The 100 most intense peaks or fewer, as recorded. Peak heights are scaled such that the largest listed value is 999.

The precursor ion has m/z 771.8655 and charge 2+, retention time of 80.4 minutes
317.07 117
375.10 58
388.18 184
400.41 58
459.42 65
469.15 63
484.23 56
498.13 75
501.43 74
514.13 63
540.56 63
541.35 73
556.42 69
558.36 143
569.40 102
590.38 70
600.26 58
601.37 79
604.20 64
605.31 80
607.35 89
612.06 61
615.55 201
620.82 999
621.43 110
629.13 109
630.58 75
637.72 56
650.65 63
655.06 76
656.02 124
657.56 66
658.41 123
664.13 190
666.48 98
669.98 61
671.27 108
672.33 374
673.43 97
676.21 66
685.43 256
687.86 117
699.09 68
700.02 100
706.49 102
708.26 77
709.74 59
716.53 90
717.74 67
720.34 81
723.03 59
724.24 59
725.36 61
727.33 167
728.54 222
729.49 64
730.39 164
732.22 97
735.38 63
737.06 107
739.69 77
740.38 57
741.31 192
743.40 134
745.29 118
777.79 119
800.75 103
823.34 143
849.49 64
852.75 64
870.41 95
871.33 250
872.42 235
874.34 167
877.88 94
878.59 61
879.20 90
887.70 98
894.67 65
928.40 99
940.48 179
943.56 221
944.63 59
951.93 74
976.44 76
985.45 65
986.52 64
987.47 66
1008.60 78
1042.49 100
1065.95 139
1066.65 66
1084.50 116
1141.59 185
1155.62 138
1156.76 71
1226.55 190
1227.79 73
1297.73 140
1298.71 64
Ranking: {"[+42.0106]-MEPAEAEAGGGIAAAR": 0.99}
Elemental formula: C63H103N19O24S
Monoisotopic mass: 1541.7144 Da
Matched intensity: 38%
Cleavages seen: 12 of 15
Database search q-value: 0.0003
Order taken from the database: P3-E5, A15-R16
Peak annotations: 317.07 (y3) | 388.18 (y4) | 484.23 (y5-NH3) | 501.43 (y5) | 541.35 (y6-NH3) | 558.36 (y6) | 600.26 (b5) | 615.55 (y7) | 620.82 (y14(2+)) | 671.27 (b6) | 672.33 (y8) | 673.43 (y8+i) | 685.43 (y15(2+)) | 743.40 (y9) | 871.33 (b8) | 928.40 (b9) | 943.56 (y11) | 944.63 (y11+i) | 985.45 (b10) | 1042.49 (b11) | 1155.62 (b12) | 1156.76 (b12+i) | 1226.55 (b13) | 1297.73 (b14) | 1298.71 (b14+i)

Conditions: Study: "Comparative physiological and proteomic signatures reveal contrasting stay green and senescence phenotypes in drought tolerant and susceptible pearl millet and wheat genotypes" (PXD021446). Species listed for the study: Triticum aestivum and [Pennisetum] glaucum subsp. monodii. enzyme=trypsin. The instrument was LTQ Orbitrap Elite, and the fragmentation method was CID. MS2 resolution: low (0.5 m/z tolerance).